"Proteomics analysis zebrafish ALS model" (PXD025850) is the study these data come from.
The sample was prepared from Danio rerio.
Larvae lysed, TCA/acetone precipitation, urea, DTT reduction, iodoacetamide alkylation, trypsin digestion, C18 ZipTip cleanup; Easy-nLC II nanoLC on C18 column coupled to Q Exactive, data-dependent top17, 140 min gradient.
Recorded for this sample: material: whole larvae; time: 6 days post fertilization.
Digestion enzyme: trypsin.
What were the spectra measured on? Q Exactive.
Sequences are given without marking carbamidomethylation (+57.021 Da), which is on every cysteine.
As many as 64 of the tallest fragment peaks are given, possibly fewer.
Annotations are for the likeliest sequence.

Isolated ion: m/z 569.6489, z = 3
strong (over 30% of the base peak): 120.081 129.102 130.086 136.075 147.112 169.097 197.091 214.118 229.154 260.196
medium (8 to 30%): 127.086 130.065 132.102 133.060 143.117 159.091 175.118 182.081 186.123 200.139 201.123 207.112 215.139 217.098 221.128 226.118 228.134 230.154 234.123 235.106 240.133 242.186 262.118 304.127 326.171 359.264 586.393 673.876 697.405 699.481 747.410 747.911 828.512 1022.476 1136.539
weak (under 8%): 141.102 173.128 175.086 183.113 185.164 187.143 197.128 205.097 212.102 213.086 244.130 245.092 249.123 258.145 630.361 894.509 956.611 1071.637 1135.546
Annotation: Imm-F at 120.08; y1-H2O at 129.10; y1-NH3 at 130.09; y1 at 147.11; a2 at 186.12; b2-NH3 at 197.09; int. LN-CO at 200.14; int. FS-CO at 207.11; b2 at 214.12; int. FS-H2O at 217.10; int. LN at 228.13; int. NF-CO at 234.12; int. FS at 235.11; int. KE-H2O at 240.13; y2-H2O at 242.19; int. DK at 244.13; int. KE at 258.15; y2 at 260.20; int. NF at 262.12; y3 at 359.26; y5 at 586.39; y11++ at 630.36; y12++ at 673.88; y13++ at 747.41; y13++ iso1 at 747.91; y7 at 828.51; y8 at 956.61; y9 at 1071.64
Best hit: VNFSSTDKELNLVIK
Match probability: 0.99
PTMs: none
Elemental formula: C76H127N19O25
Calculated mass: 1705.9251 Da
Error: -0.1 ppm
Intensity explained: 64%
Cleavages seen: 10 of 14
Source protein: Titin isoform X1 (ttn.1, A0AC58GHJ4)
Organism: Danio rerio
Residues whose order the peaks leave open: V1-N2, S5-T6, E9-L10, N11-L12